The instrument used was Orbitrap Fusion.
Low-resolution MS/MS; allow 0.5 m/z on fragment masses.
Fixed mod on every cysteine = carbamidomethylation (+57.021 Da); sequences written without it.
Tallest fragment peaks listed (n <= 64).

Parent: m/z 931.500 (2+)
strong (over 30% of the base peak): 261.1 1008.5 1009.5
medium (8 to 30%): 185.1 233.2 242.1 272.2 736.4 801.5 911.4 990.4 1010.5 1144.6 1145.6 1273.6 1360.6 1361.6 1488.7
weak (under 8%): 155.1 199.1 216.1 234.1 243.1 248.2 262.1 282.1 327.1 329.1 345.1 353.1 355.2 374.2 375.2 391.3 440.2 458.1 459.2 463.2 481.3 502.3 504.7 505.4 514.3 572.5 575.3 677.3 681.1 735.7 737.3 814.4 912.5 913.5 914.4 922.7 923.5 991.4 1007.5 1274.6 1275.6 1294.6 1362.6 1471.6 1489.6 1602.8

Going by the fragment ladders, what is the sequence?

The precursor is at m/z 931.500, its charge is 2+, and its neutral mass is 1860.985 Da.

Beginning at water plus a proton (19.018), read the y ions from the C-terminus:
y ion 185.1: +166.1 = a gap, not read here
y ion 272.2: +87.1 = S
y ion 514.3: +242.1 = a gap, perhaps E + L/I, or K/Q + N
y ion 677.3: +163.0 = Y
y ion 814.4: +137.1 = H
y ion 911.4: +97.0 = P
y ion 1008.5: +97.1 = P
y ion 1144.6: +136.1 = a gap, not read here
y ion 1273.6: +129.0 = E
y ion 1360.6: +87.0 = S
y ion 1488.7: +128.1 = K/Q
From the last y ion up to MH+: 373.3 = a gap, not read here

b ions read from the N-terminal end; the starting point is a proton (1.007):
b2 261.1: +260.1 = a gap, perhaps E + M, or F + L/I, or L/I + M(+15.99), or P + Y
b3 374.2: +113.1 = L/I
b4 502.3: +128.1 = K/Q

Result: (260.1 Da)L(K/Q)SE(136.1 Da)PPHY(242.1 Da)S(166.1 Da), incomplete where a mass is shown. Any L could be I.

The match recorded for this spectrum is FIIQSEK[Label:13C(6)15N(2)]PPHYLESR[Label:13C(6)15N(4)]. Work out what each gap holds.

260.1 Da is FI, whose residues add up to 260.152.
136.1 Da is K[Label:13C(6)15N(2)], whose residues add up to 136.109.
242.1 Da is LE, whose residues add up to 242.127.
166.1 Da is R[Label:13C(6)15N(4)], whose residues add up to 166.109.
Its calculated mass is 1860.985 Da, and the precursor gives 1860.985.

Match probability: 0.99
Fragment ions:
- y(1) +R[Label:13C(6)15N(4)], 185.1
- y(2) +S, 272.2
- y(4) +LE, 514.3
- y(5) +Y, 677.3
- y(6) +H, 814.4
- y(7) +P, 911.4
- y(8) +P, 1008.5
- y(8)++, 504.7
- y(9) +K[Label:13C(6)15N(2)], 1144.6
- y(10) +E, 1273.6
- y(11) +S, 1360.6
- y(11)++, 681.1
- y(12) +Q, 1488.7
- y(13)++ +I, 801.5
- b(2) +FI, 261.1
- b(3) +I, 374.2
- b(4) +Q, 502.3
- y(8)-H2O, 990.4
- y(12)-NH3, 1471.6
- a(2), 233.2
- y(7) isotope, 912.5
- y(8) isotope, 1009.5
- y(9) isotope, 1145.6
- y(10) isotope, 1274.6
- y(11) isotope, 1361.6
- y(12) isotope, 1489.6